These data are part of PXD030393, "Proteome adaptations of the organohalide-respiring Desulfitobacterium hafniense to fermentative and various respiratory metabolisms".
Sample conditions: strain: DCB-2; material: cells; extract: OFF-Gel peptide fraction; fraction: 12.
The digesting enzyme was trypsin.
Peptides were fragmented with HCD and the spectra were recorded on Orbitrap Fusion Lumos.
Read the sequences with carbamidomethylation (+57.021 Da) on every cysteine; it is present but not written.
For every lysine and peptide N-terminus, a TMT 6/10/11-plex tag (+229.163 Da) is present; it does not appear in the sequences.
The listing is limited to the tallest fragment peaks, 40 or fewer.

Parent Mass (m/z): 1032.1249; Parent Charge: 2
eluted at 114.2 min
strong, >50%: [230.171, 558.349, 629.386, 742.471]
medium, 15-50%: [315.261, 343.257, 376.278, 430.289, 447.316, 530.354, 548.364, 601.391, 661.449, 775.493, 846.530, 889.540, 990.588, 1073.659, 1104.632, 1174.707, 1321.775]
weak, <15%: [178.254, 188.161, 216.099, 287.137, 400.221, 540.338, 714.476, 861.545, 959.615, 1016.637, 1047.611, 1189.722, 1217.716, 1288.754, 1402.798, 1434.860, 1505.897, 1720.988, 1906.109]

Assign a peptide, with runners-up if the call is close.
ISQALFTGGIANLTAK (prob. 99%)

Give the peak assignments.
mz,ion
230.171,whole tag
629.386,b_4
742.471,b_5
558.349,b_3
376.278,y_1
447.316,y_2
343.257,b_1
889.540,b_6
1104.632,b_9
548.364,y_3
315.261,a_1
430.289,b_2
846.530,y_6
1073.659,y_9
1174.707,y_10
601.391,a_4
530.354,a_3
1321.775,y_11
775.493,y_5
990.588,b_7
661.449,y_4
1217.716,b_10
714.476,a_5
861.545,a_6
1288.754,b_11
1016.637,y_8
1047.611,b_8
1402.798,b_12
287.137,int(SQA)
540.338,b_3-H2O
1434.860,y_12
1189.722,a_10
1505.897,y_13
216.099,int(SQ)
1720.988,y_15
400.221,int(SQAL)
959.615,y_7

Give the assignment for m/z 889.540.
m/z 889.540 is b_6: the first 6 residues (ISQALF), charge 1+.

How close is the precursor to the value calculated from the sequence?
The calculated m/z is 1032.1169, so the error is +7.8 ppm.